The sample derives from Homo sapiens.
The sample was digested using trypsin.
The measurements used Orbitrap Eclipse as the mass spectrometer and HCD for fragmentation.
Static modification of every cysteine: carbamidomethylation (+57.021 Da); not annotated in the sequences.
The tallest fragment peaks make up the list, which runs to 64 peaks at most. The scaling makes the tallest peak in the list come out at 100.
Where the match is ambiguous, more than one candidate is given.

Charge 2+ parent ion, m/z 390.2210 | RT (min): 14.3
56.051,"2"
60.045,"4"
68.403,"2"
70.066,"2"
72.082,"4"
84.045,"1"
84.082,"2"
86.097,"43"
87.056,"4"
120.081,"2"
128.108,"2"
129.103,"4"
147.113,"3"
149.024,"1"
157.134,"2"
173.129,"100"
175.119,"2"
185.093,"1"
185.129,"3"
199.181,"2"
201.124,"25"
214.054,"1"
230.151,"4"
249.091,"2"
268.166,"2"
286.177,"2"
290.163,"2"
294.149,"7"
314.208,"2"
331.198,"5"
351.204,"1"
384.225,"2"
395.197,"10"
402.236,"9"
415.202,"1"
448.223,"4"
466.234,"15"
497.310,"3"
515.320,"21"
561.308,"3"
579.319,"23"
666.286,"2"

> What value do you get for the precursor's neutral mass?
778.427 Da, obtained as 2 × (m/z − 1.00728).

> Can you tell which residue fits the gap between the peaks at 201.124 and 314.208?
They sit 113.084 apart, and that matches leucine or isoleucine (L/I) (residue mass 113.084).

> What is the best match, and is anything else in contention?
SLLATM(ox)K 0.99

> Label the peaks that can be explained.
a2 (173.129) | imm(L/I) (86.097) | b2 (201.124) | y5 (579.319) | y5-CH4SO (515.320) | y4 (466.234) | y3 (395.197) | y4-CH4SO (402.236) | y2 (294.149) | y3-CH4SO (331.198) | a1 (60.045) | y2-CH4SO (230.151) | y1-H2O (129.103) | y4-H2O (448.223) | internal LA (185.129) | y1 (147.113) | y5-H2O (561.308) | imm(K-NH3) (84.082) | y5++ (290.163) | internal TM(ox) (249.091) | internal LAT (286.177) | b3 (314.208) | internal LA-CO (157.134) | internal LAT-H2O (268.166)

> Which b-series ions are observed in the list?
b2 and b3.

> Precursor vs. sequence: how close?
+2.0 ppm, based on a calculated m/z of 390.2202.